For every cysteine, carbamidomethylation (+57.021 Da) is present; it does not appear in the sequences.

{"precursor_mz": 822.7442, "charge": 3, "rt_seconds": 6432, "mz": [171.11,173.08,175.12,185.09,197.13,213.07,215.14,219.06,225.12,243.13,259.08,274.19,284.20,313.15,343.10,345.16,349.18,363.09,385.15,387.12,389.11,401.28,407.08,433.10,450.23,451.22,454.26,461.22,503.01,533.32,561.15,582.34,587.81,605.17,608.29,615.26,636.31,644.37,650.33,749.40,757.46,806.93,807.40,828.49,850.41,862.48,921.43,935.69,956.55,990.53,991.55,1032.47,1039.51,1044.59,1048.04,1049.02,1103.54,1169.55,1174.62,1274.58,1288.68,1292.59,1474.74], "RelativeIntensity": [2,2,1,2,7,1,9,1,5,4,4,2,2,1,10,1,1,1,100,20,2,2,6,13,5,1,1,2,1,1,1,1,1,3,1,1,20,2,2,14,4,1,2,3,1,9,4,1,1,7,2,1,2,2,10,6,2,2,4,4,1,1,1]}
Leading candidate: ELEPLLCHADNPSQLIWTSSR 0.99
Modifications: only the fixed ones | Molecular formula: C107H168N30O35S | Monoisotopic mass: 2465.2009 Da | Precursor error: +4.0 ppm | Matched intensity: 32% | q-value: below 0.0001 | Observed mass: 2465.211 Da | Stretches of unproven order: E1-L2, P4-H8, A9-D10, P12-S13
Matched peaks:
175.12: y1
349.18: y3
450.23: y4
636.31: y5
749.40: y6
862.48: y7
990.53: y8
1174.62: y10
587.81: y10++
1288.68: y11
1474.74: y13
1048.04: y18++
243.13: b2
1292.59: b11
1039.51: y18-NH3++
1103.54: y19-H2O++
225.12: b2-H2O
451.22: b4-H2O
1274.58: b11-H2O
850.41: b15-H2O++
215.14: a2
313.15: internal-PSQ

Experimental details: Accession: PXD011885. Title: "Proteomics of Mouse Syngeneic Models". The material is from Mus musculus. Sample details: strain: RENCA; tumor type: renal cancer; extract: membrane-enriched fraction. Proteins were cut into peptides with trypsin. The spectra come from Q Exactive, and fragmentation was by HCD.